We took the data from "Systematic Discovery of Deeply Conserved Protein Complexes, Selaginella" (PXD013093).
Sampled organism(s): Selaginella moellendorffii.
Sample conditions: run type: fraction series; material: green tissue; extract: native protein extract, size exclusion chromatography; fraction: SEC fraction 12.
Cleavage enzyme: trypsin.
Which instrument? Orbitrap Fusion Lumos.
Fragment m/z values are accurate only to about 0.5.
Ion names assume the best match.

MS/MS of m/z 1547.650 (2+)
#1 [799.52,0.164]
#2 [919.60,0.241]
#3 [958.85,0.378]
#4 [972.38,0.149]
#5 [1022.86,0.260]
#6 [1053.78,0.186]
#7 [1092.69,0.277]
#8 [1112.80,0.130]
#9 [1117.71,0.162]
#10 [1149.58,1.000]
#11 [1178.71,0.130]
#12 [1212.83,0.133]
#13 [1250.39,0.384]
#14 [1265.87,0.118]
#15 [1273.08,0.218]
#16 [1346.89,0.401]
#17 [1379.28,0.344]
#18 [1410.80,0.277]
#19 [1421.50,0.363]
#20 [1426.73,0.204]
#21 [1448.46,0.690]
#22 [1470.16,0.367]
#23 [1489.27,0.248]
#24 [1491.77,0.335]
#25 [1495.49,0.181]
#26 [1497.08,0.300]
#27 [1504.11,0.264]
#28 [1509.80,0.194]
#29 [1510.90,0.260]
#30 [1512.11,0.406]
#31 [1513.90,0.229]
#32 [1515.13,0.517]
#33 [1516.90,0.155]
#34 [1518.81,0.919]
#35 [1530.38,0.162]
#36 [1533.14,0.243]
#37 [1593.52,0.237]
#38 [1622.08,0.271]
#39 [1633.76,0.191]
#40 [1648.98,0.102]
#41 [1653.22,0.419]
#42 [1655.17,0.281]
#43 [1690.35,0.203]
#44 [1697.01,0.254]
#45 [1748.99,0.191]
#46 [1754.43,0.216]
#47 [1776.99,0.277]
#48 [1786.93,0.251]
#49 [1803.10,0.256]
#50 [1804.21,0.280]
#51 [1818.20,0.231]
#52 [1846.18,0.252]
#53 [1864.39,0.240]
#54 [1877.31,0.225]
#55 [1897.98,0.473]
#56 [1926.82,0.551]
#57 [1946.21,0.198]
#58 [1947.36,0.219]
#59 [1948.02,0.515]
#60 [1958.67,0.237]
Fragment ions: 1178.71 = y11, 1346.89 = y13, 1518.81 = y15, 1776.99 = y17, 919.60 = b9, 1633.76 = b17, 1748.99 = b18, 1846.18 = b19
Hits:
- NADPFSASEGTAAVEEGDPANGSEEAEEEGK (prob. 0.60)